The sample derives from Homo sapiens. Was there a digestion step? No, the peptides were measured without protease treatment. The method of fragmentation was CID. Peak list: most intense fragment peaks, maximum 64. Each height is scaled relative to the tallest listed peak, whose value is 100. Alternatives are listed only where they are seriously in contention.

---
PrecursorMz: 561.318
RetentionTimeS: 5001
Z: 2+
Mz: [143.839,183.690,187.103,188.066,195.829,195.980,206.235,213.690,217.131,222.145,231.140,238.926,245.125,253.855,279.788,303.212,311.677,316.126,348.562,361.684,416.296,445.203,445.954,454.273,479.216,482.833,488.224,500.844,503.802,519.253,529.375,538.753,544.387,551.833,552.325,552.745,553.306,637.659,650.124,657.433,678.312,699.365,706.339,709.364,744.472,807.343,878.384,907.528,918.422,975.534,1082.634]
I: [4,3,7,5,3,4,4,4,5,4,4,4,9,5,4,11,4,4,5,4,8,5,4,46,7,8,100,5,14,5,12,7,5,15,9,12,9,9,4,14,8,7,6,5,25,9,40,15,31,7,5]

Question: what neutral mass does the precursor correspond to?
The calculation (m/z − 1.00728) × 2 returns 1120.621 Da.

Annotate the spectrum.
[(303.21, "y2"), (416.30, "y3"), (454.27, "y7^2+"), (503.80, "y8^2+"), (529.38, "y4"), (552.33, "prec-18^2+"), (657.43, "y5"), (706.34, "b6"), (744.47, "y6"), (907.53, "y7"), (975.53, "b8")]

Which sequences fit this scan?
DVYSQILRK (confidence 99%)

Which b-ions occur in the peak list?
b6 and b8.